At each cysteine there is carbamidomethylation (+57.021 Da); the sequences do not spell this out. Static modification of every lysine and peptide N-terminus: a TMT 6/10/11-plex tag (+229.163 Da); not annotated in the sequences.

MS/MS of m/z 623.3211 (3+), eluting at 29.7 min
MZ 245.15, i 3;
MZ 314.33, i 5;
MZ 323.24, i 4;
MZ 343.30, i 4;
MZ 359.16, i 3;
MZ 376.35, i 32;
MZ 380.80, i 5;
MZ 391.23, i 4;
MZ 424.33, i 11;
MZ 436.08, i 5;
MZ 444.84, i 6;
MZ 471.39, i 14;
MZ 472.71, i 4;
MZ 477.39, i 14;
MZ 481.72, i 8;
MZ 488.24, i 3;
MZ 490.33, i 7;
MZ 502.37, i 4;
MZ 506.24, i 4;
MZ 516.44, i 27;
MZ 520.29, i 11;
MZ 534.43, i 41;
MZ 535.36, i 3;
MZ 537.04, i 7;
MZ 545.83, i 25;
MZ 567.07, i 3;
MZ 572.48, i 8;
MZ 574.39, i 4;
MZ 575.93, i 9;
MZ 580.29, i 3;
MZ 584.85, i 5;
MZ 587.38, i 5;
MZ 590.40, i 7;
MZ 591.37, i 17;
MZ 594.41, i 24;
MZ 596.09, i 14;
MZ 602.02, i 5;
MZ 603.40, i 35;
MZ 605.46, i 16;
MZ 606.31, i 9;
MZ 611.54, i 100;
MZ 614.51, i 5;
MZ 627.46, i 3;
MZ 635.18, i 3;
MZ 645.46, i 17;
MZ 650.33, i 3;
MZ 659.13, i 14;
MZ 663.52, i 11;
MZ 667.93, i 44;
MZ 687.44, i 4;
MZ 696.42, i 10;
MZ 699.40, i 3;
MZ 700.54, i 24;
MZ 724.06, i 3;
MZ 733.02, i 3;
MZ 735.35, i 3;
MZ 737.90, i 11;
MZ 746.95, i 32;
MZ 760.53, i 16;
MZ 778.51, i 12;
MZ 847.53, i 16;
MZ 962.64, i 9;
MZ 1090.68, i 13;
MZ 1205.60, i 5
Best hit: LQTQM(+15.99)DQDEGTK (confidence 0.99)
Modifications: oxidation on M5; Theoretical neutral mass: 1866.9399 Da; Mass error: +0.8 ppm; Matched intensity: 67%; Backbone bonds with an ion: 11 of 11; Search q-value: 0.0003; Source protein: Conserved oligomeric Golgi complex subunit 3 (COG3, Q96JB2); Location: 115-126; Observed mass: 1866.941 Da; Residues whose order the peaks leave open: none
Peak identities:
MZ 245.15, i 3, assignment ?;
MZ 314.33, i 5, assignment ?;
MZ 323.24, i 4, assignment ?;
MZ 343.30, i 4, assignment b1;
MZ 359.16, i 3, assignment ?;
MZ 376.35, i 32, assignment y1;
MZ 380.80, i 5, assignment ?;
MZ 391.23, i 4, assignment ?;
MZ 424.33, i 11, assignment b5^2;
MZ 436.08, i 5, assignment ?;
MZ 444.84, i 6, assignment y6-18^2;
MZ 471.39, i 14, assignment b2;
MZ 472.71, i 4, assignment ?;
MZ 477.39, i 14, assignment y2;
MZ 481.72, i 8, assignment b6^2;
MZ 488.24, i 3, assignment ?;
MZ 490.33, i 7, assignment ?;
MZ 502.37, i 4, assignment y7-18^2;
MZ 506.24, i 4, assignment ?;
MZ 516.44, i 27, assignment y3-18;
MZ 520.29, i 11, assignment ?;
MZ 534.43, i 41, assignment y3;
MZ 535.36, i 3, assignment y3+i;
MZ 537.04, i 7, assignment b7-18^2;
MZ 545.83, i 25, assignment b7^2;
MZ 567.07, i 3, assignment ?;
MZ 572.48, i 8, assignment b3;
MZ 574.39, i 4, assignment ?;
MZ 575.93, i 9, assignment y8-18^2;
MZ 580.29, i 3, assignment ?;
MZ 584.85, i 5, assignment y8^2;
MZ 587.38, i 5, assignment ?;
MZ 590.40, i 7, assignment ?;
MZ 591.37, i 17, assignment ?;
MZ 594.41, i 24, assignment b8-18^2;
MZ 596.09, i 14, assignment ?;
MZ 602.02, i 5, assignment ?;
MZ 603.40, i 35, assignment b8^2;
MZ 605.46, i 16, assignment ?;
MZ 606.31, i 9, assignment ?;
MZ 611.54, i 100, assignment ?;
MZ 614.51, i 5, assignment ?;
MZ 627.46, i 3, assignment ?;
MZ 635.18, i 3, assignment ?;
MZ 645.46, i 17, assignment y4-18;
MZ 650.33, i 3, assignment ?;
MZ 659.13, i 14, assignment b9-18^2;
MZ 663.52, i 11, assignment y4;
MZ 667.93, i 44, assignment b9^2;
MZ 687.44, i 4, assignment b10-18^2;
MZ 696.42, i 10, assignment b10^2;
MZ 699.40, i 3, assignment y10^2;
MZ 700.54, i 24, assignment b4;
MZ 724.06, i 3, assignment ?;
MZ 733.02, i 3, assignment ?;
MZ 735.35, i 3, assignment ?;
MZ 737.90, i 11, assignment b11-18^2;
MZ 746.95, i 32, assignment b11^2;
MZ 760.53, i 16, assignment y5-18;
MZ 778.51, i 12, assignment y5;
MZ 847.53, i 16, assignment b5;
MZ 962.64, i 9, assignment b6;
MZ 1090.68, i 13, assignment b7;
MZ 1205.60, i 5, assignment b8

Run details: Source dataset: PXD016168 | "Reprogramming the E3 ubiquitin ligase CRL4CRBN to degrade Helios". Species: Homo sapiens. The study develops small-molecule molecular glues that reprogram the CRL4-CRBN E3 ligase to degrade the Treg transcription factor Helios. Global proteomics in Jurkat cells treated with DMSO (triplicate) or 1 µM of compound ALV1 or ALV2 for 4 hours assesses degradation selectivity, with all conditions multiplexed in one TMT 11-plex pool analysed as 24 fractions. Sample details: run type: fraction series; strain: Jurkat; material: cells; health: T-cell acute lymphoblastic leukemia cell line; time: 4 hours; tmt channels: vehicle (DMSO) x3, ALV1 1 µM, ALV2 1 µM; fraction: 13. The digest was prepared with trypsin. Measured on Orbitrap Fusion Lumos (CID). Fragments were measured at unit resolution, so match them within 0.5 m/z.